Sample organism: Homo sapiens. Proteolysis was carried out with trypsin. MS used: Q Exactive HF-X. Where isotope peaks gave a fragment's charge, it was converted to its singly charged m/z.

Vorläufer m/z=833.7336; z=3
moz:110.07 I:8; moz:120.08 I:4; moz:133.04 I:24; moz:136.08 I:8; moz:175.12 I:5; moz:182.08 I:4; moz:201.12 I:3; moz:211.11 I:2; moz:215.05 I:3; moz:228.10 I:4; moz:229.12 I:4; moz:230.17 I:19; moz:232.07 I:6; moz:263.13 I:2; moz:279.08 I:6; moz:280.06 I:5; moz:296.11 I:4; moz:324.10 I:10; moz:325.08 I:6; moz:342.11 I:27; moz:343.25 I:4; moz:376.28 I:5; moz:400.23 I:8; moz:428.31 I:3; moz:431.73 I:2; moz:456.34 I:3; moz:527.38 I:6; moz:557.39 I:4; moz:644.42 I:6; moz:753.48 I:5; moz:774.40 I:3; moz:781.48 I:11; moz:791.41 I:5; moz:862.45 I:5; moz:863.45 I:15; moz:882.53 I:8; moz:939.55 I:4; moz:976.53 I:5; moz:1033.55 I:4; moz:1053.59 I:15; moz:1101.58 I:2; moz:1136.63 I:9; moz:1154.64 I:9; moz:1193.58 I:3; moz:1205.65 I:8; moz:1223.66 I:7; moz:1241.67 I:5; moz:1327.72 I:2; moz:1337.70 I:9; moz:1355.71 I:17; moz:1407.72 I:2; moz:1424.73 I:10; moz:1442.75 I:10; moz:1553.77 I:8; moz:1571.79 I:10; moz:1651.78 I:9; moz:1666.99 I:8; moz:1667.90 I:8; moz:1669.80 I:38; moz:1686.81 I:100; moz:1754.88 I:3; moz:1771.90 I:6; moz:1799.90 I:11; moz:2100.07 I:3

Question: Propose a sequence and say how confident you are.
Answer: (tmt)-LLTSHTGNTSNSEDILSSAC(cam)Y
Certainty: 99%

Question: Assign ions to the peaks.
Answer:
imm H: 110.07
imm C(cam): 133.04
imm Y: 136.08
y1: 182.08
int(LS): 201.12
int(DI): 229.12
intact tag: 230.17
int(AC(cam)): 232.07
y2-H2O: 324.10
y2: 342.11
b1: 343.25
b2: 456.34
b3: 557.39
b4: 644.42
a5: 753.48
b5: 781.48
b6: 882.53
b7: 939.55
b8: 1053.59
b9-H2O: 1136.63
b9: 1154.64
b10-H2O: 1223.66
b10: 1241.67
a11: 1327.72
b11-H2O: 1337.70
b11: 1355.71
b12-H2O: 1424.73
b12: 1442.75
b13-H2O: 1553.77
b13: 1571.79
b14-NH3: 1669.80
b14: 1686.81
a15: 1771.90
b15: 1799.90

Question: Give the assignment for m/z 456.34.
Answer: It is b2 at m/z 456.34: the first 2 residues (LL), charge 1+.

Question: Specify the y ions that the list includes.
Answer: y1 and y2.